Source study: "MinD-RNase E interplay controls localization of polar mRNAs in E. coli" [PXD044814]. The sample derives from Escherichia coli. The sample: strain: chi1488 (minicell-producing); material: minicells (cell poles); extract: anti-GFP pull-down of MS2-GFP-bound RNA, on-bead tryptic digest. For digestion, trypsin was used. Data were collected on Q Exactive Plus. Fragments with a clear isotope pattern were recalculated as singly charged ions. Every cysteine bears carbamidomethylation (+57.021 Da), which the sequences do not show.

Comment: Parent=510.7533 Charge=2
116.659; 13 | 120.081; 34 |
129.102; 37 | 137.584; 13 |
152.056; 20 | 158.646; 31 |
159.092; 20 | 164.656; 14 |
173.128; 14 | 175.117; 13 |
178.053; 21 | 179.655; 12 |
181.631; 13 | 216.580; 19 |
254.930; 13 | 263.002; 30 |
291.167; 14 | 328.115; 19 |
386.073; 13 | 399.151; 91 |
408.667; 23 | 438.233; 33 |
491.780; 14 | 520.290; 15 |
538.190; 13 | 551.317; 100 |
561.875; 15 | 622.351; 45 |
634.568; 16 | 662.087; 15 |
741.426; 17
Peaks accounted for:
291.167: y3
438.233: y4
551.317: y5
622.351: y6
328.115: b3
399.151: b4
129.102: y1-H2O
120.081: immonium F
Possible peptides:
1. [-17.0265]-QTDAALFSGK: 0.99
Modifications: cyclisation to pyroglutamate on the N-terminus; Elemental formula: C45H69N11O16; Precursor mass error: -0.3 ppm; Share of listed intensity explained: 49%; Backbone bonds with an ion: 5 of 9; Protein match: DNA translocase FtsK (ftsK, Q8X5H9); Location: 261-270; Species: Escherichia coli; Neutral mass: 1019.492 Da; Order not fixed by the main ion series: Q1-D3, S8-K10